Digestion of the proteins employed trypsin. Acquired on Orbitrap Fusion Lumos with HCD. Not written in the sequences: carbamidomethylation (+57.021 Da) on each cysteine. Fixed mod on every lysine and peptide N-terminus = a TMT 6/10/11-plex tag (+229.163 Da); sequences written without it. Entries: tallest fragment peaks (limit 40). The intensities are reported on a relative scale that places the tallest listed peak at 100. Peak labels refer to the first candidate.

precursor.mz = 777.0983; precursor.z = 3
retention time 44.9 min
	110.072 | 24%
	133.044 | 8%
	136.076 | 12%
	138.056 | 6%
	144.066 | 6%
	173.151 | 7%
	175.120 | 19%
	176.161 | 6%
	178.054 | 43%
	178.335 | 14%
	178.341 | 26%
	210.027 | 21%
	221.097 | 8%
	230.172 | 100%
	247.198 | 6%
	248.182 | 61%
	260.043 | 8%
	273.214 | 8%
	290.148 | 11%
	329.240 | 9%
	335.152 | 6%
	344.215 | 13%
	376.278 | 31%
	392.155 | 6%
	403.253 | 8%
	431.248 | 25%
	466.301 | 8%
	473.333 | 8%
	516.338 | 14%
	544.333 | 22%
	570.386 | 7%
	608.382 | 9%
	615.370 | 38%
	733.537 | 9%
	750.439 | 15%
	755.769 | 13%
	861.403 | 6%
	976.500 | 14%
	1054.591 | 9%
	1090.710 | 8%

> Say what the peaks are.
230.172 (intact tag) | 615.370 (b4) | 376.278 (y1) | 431.248 (b2) | 544.333 (b3) | 976.500 (b7-CH4SO) | 516.338 (a3) | 344.215 (b1) | 755.769 (p-CH4SO^3) | 136.076 (imm. Y) | 733.537 (y2) | 1090.710 (y6) | 403.253 (a2)

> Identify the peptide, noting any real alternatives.
NSIAYM[Oxidation]DQASGNVKK [almost certain, 99%]

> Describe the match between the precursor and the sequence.
Compared with the calculated m/z (777.0978), the error amounts to +0.6 ppm.

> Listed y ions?
y1, y2 and y6.